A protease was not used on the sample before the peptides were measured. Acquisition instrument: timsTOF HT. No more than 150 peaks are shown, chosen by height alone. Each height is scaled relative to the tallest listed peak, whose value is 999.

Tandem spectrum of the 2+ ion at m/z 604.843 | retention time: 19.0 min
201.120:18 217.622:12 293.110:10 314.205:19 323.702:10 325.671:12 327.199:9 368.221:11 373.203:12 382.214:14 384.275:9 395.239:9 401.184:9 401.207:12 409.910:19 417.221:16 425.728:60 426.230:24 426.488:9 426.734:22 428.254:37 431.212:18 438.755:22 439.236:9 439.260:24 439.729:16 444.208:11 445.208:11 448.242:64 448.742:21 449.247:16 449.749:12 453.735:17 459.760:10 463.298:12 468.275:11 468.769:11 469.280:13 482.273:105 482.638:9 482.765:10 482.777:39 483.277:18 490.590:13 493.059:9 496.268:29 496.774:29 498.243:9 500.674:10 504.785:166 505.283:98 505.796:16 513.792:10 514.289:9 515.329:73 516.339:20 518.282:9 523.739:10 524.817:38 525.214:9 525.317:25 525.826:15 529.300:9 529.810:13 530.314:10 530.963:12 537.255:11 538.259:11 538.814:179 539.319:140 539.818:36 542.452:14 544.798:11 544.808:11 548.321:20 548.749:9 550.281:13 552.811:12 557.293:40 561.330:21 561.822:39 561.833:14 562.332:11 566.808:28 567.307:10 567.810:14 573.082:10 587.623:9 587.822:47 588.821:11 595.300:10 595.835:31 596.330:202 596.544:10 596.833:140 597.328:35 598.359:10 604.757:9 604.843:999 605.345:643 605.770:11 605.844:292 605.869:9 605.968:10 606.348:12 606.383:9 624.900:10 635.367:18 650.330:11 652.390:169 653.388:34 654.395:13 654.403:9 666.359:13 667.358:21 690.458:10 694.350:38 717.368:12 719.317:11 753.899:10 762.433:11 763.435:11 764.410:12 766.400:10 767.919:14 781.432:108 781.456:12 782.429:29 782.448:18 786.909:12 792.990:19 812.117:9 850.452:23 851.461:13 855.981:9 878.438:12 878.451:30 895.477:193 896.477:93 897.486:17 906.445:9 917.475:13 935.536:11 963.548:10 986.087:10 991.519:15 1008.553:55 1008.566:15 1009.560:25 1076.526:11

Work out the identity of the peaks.
b2 201.120
b3 314.205
y6-H2O^2 382.214
b7-NH3^2 417.221
b7^2 425.728
b7^2 13C 426.230
b7^2 13C2 426.734
b4 428.254
y7-H2O^2 439.236
y7-NH3^2 439.729
y7^2 448.242
y7^2 13C 448.742
y7^2 13C2 449.247
y7^2 13C3 449.749
b8^2 482.273
b8^2 13C 482.777
b8^2 13C2 483.277
y8-NH3^2 496.268
y8-NH3^2 13C 496.774
y8^2 504.785
y8^2 13C 505.283
y4 515.329
a5 529.300
b9-H2O^2 529.810
b9-H2O^2 13C 530.314
NEHR internal 537.255
b9^2 538.814
b9^2 13C 539.319
b9^2 13C2 539.818
y9-NH3^2 552.811
b5 557.293
y9^2 561.330
y9^2 13C 561.833
y9^2 13C2 562.332
prec-H2O^2 595.835
prec-NH3^2 596.330
prec-NH3^2 13C 596.833
prec^2 604.843
prec^2 13C 605.345
prec^2 13C2 605.844
prec^2 13C3 606.348
y5-NH3 635.367
y5 652.390
y5 13C 653.388
y5 13C2 654.395
a6 666.359
b6 694.350
y6-NH3 764.410
y6 781.432
y6 13C 782.429
b7 850.452
b7 13C 851.461
y7-NH3 878.451
y7 895.477
y7 13C 896.477
y7 13C2 897.486
a8 935.536
b8 963.548
y8-NH3 991.519
y8 1008.553
y8 13C 1009.560

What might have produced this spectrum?
SLINEHRILN
ID confidence: confident

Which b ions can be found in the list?
b2, b3, b4, b5, b6, b7, b8 and b9.

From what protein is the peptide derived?
Tripeptidyl-peptidase 1 (Tpp1, O89023), residues 485 to 494 (shared; other genes: 1).

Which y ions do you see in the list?
y4, y5, y6, y7, y8 and y9.

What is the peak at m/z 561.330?
At m/z 561.330 the ion is y9^2, which denotes the last 9 residues (LINEHRILN), charge 2+.